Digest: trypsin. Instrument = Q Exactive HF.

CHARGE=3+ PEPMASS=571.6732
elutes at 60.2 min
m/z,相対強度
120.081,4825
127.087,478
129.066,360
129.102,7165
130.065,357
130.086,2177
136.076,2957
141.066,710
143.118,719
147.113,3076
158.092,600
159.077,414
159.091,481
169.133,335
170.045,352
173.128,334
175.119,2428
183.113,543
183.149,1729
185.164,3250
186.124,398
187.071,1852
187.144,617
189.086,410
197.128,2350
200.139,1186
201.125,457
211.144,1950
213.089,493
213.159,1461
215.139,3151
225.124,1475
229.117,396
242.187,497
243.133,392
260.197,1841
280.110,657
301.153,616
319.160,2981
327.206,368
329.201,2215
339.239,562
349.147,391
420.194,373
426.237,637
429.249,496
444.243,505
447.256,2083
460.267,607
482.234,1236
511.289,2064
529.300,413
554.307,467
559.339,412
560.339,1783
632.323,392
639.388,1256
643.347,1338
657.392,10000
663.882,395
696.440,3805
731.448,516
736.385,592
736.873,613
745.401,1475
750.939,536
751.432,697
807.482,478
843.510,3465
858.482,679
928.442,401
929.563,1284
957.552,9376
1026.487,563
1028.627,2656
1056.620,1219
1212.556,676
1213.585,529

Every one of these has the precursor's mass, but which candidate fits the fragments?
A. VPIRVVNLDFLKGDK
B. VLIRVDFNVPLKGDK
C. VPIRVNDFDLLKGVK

Option B: VLIRVDFNVPLKGDK. Match counts for b and y ions: 6 for A, 12 for B and 3 for C.

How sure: very strong
Annotated peaks:
147.113,y1 +K
319.160,y3 +GD
447.256,y4 +K
560.339,y5 +L
657.392,y6 +P
329.201,y6²⁺
807.482,y14²⁺
213.159,b2 +VL
696.440,b6
843.510,b7 +F
957.552,b8 +N
1056.620,b9 +V
129.102,y1-H2O
130.086,y1-NH3
301.153,y3-H2O
429.249,y4-H2O
639.388,y6-H2O
185.164,a2
929.563,a8
1028.627,a9
169.133,int. VP-CO
183.149,int. PL-CO
186.124,int. KG
197.128,int. VP
211.144,int. PL
242.187,int. LK
339.239,int. PLK
511.289,int. PLKGD
120.081,imm. F